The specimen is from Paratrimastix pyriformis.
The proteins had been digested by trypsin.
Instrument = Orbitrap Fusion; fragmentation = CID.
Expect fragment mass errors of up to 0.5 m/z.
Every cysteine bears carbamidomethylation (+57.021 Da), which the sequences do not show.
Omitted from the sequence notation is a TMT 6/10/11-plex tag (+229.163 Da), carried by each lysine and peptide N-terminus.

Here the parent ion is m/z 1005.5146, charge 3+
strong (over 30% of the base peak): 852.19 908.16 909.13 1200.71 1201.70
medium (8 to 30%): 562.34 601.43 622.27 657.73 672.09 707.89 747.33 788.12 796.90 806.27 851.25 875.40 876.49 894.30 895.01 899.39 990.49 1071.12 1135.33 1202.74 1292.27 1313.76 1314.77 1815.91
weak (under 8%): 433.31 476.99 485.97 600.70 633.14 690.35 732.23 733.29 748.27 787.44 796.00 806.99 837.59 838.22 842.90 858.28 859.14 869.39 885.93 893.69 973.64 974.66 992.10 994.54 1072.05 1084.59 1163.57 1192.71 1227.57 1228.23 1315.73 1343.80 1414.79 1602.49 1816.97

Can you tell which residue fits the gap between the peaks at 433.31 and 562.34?
The peaks are 129.03 apart, matching glutamate (E) with residue mass 129.04.

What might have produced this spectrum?
TQLCHTLCVACQLPLDQGGAEGK, firm, 99%

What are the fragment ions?
- 908.16: b13++
- 1200.71: y10+
- 1201.70: y10+ M+1
- 851.25: b12++ or b5-H2O+
- 747.33: y6+
- 875.40: y7+
- 672.09: b9++
- 1313.76: y11+
- 899.39: b13-NH3++ or b13-H2O++
- 1314.77: y11+ M+1
- 562.34: y3+
- 622.27: b8++
- 990.49: y8+
- 876.49: y7+ M+1
- 657.73: y11++
- 787.44: b11++
- 748.27: y6+ M+1
- 485.97: b6++
- 433.31: y2+
- 732.23: b4+
- 869.39: b5+
- 690.35: y5+